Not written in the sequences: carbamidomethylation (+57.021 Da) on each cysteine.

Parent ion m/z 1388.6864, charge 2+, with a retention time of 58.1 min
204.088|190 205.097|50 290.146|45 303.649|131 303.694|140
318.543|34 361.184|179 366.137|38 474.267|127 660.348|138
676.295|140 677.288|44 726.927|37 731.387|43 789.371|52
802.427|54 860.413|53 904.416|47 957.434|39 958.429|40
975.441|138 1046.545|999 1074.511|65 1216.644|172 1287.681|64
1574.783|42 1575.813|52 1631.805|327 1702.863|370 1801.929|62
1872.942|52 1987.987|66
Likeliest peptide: DVGFEQIDAVAGGETAGIPFAAWIADR
How sure: 65%
Could also be: DVGFEQIDAVAGGETAGIPFAAWLADR [30%]
The I/L forms fit the peaks equally well.
Precursor neutral mass: 2775.358 Da
Fragment ions (top candidate):
204.088|190 [n/a] 205.097|50 [internal GF] 290.146|45 [y2] 303.649|131 [n/a] 303.694|140 [n/a]
318.543|34 [n/a] 361.184|179 [y3] 366.137|38 [n/a] 474.267|127 [y4] 660.348|138 [y5]
676.295|140 [b6] 677.288|44 [n/a] 726.927|37 [n/a] 731.387|43 [y6] 789.371|52 [b7]
802.427|54 [y7] 860.413|53 [n/a] 904.416|47 [b8] 957.434|39 [b9-H2O] 958.429|40 [b9-NH3]
975.441|138 [b9] 1046.545|999 [y9] 1074.511|65 [b10] 1216.644|172 [y11] 1287.681|64 [y12]
1574.783|42 [y15] 1575.813|52 [n/a] 1631.805|327 [y16] 1702.863|370 [y17] 1801.929|62 [y18]
1872.942|52 [y19] 1987.987|66 [y20]

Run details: The sample comes from Burkholderia sp. H5.7(2011). Sample conditions: strain: SRS-46; genome: SAMN08567954; material: cells; treatment: untreated (no uranium); dose: 0 µM uranium; time: 1 day; medium: 4 M medium with 0.04% yeast extract. The peptides come from proteins digested with trypsin. The peptides were measured on Q Exactive.